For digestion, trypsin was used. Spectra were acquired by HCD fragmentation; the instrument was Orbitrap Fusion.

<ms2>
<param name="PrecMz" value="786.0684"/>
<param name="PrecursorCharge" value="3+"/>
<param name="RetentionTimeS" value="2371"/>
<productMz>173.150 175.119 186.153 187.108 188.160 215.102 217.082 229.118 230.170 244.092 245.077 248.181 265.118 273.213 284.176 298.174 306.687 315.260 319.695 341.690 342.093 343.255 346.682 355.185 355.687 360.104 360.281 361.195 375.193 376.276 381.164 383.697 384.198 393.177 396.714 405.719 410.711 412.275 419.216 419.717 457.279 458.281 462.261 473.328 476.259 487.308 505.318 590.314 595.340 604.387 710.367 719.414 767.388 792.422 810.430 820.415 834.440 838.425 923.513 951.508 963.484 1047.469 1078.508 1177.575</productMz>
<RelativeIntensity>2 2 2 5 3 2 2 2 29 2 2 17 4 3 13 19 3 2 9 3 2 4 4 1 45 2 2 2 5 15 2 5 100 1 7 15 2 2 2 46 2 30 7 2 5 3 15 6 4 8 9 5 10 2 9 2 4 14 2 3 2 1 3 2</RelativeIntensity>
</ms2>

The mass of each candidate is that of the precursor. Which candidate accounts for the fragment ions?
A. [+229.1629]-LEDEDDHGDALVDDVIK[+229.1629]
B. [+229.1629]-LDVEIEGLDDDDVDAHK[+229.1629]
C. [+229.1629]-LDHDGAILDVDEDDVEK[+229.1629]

Answer: C

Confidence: almost certain, 99%
Fragment annotation: 376.28 (y1) | 505.32 (y2) | 604.39 (y3) | 719.41 (y4) | 834.44 (y5) | 963.48 (y6) | 1078.51 (y7) | 1177.58 (y8) | 343.26 (b1) | 458.28 (b2) | 595.34 (b3) | 298.17 (b3++) | 710.37 (b4) | 355.69 (b4++) | 767.39 (b5) | 384.20 (b5++) | 838.43 (b6) | 419.72 (b6++) | 951.51 (b7) | 476.26 (b7++) | 590.31 (b9++) | 487.31 (y2-H2O) | 346.68 (b4-H2O++) | 375.19 (b5-H2O++) | 820.42 (b6-H2O) | 410.71 (b6-H2O++) | 315.26 (a1) | 810.43 (a6) | 923.51 (a7) | 187.11 (internal DV-CO) | 215.10 (internal DV) | 217.08 (internal DE-CO) | 229.12 (internal LD) | 244.09 (internal DGA) | 245.08 (internal DE) | 342.09 (internal DED-H2O) | 360.10 (internal DED) | 230.17 (tag ion)